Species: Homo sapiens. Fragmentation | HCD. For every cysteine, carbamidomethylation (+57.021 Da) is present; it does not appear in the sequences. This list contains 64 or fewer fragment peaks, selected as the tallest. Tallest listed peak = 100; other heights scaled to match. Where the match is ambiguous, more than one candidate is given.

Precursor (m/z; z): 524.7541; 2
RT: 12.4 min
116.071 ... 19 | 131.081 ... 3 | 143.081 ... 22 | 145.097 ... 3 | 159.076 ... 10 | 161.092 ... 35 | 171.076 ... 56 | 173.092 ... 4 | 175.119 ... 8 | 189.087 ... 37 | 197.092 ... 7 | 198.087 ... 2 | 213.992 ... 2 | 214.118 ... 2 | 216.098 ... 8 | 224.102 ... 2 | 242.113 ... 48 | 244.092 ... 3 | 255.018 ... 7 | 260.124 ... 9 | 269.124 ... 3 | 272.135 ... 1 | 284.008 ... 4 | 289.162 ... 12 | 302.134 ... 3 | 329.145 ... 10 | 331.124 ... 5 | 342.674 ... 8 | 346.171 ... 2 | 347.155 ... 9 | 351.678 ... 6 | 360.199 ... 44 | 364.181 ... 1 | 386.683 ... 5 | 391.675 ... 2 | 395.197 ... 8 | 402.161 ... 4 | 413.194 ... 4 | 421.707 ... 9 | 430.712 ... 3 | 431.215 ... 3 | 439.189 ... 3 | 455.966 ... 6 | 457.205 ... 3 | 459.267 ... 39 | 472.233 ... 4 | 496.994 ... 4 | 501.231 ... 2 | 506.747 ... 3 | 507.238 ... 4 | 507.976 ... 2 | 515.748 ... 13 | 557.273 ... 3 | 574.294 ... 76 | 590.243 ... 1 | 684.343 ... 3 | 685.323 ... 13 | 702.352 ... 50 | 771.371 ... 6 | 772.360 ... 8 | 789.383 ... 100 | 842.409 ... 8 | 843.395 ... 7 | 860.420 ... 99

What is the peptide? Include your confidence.
STASQDVANR
Confidence in the match: 99%

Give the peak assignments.
y1 175.119
y2 289.162
y3 360.199
y4 459.267
y5 574.294
y6 702.352
y6^2 351.678
y7 789.383
y7^2 395.197
y8 860.420
y8^2 430.712
b2 189.087
b3 260.124
b4 347.155
b6 590.243
y2-17 272.135
y5-17 557.273
y6-18 684.343
y6-17 685.323
y6-18^2 342.674
y7-18 771.371
y7-17 772.360
y7-17^2 386.683
y8-18 842.409
y8-17 843.395
y8-18^2 421.707
y9-18^2 472.233
b2-18 171.076
b3-18 242.113
b4-18 329.145
b5-18 457.205
a2 161.092
prec-18^2 515.748
int. AS-28 131.081
int. TA-28 145.097
int. AS 159.076
int. TA 173.092
int. SQ-18 198.087
int. SQ 216.098
int. QD 244.092
int. SQD 331.124
int. ASQD 402.161
y8^2 isotope 431.215